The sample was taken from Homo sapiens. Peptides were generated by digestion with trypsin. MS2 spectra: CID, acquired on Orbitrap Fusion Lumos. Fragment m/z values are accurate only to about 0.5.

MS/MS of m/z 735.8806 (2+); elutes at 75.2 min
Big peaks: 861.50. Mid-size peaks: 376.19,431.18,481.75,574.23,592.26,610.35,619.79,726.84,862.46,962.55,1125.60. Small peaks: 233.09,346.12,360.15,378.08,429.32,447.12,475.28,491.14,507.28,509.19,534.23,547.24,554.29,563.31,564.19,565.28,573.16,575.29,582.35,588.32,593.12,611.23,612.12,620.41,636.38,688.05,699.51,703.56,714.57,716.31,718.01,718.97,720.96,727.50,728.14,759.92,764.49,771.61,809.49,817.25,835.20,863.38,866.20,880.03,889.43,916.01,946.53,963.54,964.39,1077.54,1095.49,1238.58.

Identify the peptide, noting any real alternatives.
TMLYTPQEMK(+229.16) (prob. 99%)

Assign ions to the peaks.
233.09 b2 | 346.12 b3 | 376.19 y1 | 431.18 y5²⁺ | 481.75 y6²⁺ | 491.14 b4-H2O | 507.28 y2 | 509.19 b4 | 554.29 y7-H2O²⁺ | 563.31 y7²⁺ | 582.35 a5 | 592.26 b5-H2O | 593.12 b5-H2O isotope | 610.35 b5 | 611.23 b5 isotope | 619.79 y8²⁺ | 636.38 y3 | 726.84 precursor-H2O²⁺ | 764.49 y4 | 861.50 y5 | 862.46 y5 isotope | 962.55 y6 | 963.54 y6 isotope | 1095.49 b9 | 1125.60 y7

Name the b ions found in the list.
b2, b3, b4, b5 and b9.

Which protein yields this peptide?
RuvB-like 1 (RUVBL1, Q9Y265), residues 363 to 372.